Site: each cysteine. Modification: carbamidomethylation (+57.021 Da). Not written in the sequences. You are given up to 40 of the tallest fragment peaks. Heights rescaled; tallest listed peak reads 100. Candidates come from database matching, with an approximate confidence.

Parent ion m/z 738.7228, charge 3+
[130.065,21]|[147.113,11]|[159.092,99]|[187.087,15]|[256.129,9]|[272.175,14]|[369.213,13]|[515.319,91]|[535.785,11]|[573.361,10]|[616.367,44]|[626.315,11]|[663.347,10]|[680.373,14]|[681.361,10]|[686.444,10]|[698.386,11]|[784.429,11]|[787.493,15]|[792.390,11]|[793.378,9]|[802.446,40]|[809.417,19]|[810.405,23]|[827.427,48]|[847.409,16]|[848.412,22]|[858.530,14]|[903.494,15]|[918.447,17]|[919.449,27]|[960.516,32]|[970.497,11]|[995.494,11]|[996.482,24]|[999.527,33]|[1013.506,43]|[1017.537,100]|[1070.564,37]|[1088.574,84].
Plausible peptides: {"[Carbamyl]-EAVKNLEWIAGGTWTPSALK": "50%", "EAVK[Carbamyl]NLEWIAGGTWTPSALK": "25%"}
Measured neutral mass: 2213.147 Da
Fragment annotation for the first candidate:
m/z 1017.537: y10
m/z 159.092: imm. W
m/z 515.319: y5
m/z 1088.574: y11
m/z 827.427: b7
m/z 616.367: y6
m/z 1013.506: b8
m/z 802.446: y7
m/z 1070.564: y11-H2O
m/z 999.527: y10-H2O
m/z 960.516: y9
m/z 996.482: b8-NH3
m/z 810.405: b7-NH3
m/z 809.417: b7-H2O
m/z 903.494: y8
m/z 680.373: b6-H2O
m/z 369.213: int PSAL
m/z 698.386: b6
m/z 535.785: y11-H2O^2+
m/z 147.113: y1
m/z 995.494: b8-H2O
m/z 784.429: y7-H2O
m/z 681.361: b6-NH3
m/z 256.129: int PSA

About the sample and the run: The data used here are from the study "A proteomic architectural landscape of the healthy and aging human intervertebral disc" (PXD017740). The sample derives from Homo sapiens. Digestion: trypsin. Instrument = Orbitrap Fusion Lumos; fragmentation = HCD.